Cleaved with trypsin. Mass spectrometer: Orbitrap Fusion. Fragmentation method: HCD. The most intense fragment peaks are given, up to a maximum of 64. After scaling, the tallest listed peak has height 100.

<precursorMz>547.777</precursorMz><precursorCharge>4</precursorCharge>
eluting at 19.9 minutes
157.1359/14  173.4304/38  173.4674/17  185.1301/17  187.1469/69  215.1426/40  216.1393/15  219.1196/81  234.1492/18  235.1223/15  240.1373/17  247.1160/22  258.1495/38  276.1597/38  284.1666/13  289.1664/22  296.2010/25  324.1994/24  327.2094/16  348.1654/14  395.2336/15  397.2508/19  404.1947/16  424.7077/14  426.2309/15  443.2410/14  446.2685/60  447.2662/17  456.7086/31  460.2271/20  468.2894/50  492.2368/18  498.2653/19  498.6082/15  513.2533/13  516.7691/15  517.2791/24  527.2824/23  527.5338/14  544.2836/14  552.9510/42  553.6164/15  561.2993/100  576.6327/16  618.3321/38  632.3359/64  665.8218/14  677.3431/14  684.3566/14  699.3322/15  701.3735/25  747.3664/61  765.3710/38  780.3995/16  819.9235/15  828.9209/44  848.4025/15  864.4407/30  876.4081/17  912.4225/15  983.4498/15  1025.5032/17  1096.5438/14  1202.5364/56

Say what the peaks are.
y2 (276.1597), y4 (446.2685), y5 (561.2993), y6 (632.3359), y7 (747.3664), y8 (876.4081), y11 (1202.5364), y12²⁺ (665.8218), y14²⁺ (780.3995), y15²⁺ (828.9209), y15³⁺ (552.9510), y16²⁺ (864.4407), y16³⁺ (576.6327), b2 (247.1160), b3 (348.1654), y2-H2O (258.1495), y15-H2O²⁺ (819.9235), b3-CH4SO (284.1666), b4-CH4SO (397.2508), b4-H2O (443.2410), b5-CH4SO (468.2894), a2 (219.1196), int(PTK) (327.2094)

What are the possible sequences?
M[Oxidation]VTIAPTKKPNDEDAN[Deamidated]GIEK
Estimated probability: 99%

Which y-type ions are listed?
y2, y4, y5, y6, y7, y8, y11, y12, y14, y15 and y16.